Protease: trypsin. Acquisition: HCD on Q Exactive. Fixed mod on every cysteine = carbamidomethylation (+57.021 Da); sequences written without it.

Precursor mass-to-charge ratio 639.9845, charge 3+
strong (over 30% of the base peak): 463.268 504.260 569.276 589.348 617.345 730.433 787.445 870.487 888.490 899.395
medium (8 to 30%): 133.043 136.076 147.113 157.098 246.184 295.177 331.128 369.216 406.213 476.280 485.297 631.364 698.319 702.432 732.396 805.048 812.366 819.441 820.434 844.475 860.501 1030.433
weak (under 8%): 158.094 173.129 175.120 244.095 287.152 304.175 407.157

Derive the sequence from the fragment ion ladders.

Precursor (3+) at m/z 639.9845: neutral mass 1916.932 Da.

Stepping through the y ions from the C-terminus, beginning from water plus a proton (19.018):
y1 147.113: +128.095 = K
y2 246.184: +99.071 = V
y3 406.213: +160.029 = C(+57.02)
y4 569.276: +163.063 = Y
y5 698.319: +129.043 = E
y6 812.366: +114.047 = N
y7 899.395: +87.029 = S
y8 1030.433: +131.038 = M
Step from the last y ion to MH+: 887.51 = residues left unassigned

b ions: N-terminus first, starting mass one proton (1.007):
b2 304.175: +303.168 = a gap (could be F + R, in either order)
b4 504.260: +200.085 = a gap (could be A + E, in either order)
b5 617.345: +113.085 = L/I
b6 730.433: +113.088 = L/I
b7 787.445: +57.012 = G
b8 888.490: +101.045 = T

Putting the steps together: [303.168][200.085]LLGTMSNEYCVK. This is not a full sequence. L is written for L/I.

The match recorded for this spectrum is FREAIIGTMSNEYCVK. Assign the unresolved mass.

303.168 = FR (calculated 303.170)
200.085 = EA (calculated 200.080)
The peptide's calculated mass is 1916.912 Da.

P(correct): 99%
Matched peaks: 147.113 is y1, 246.184 is y2, 406.213 is y3, 569.276 is y4, 698.319 is y5, 812.366 is y6, 899.395 is y7, 1030.433 is y8, 304.175 is b2, 504.260 is b4, 617.345 is b5, 730.433 is b6, 787.445 is b7, 888.490 is b8, 287.152 is b2-NH3, 870.487 is b8-H2O, 589.348 is a5, 702.432 is a6, 860.501 is a8, 244.095 is int NE, 331.128 is int SNE, 407.157 is int NEY, 133.043 is imm(C(cam)), 136.076 is imm(Y)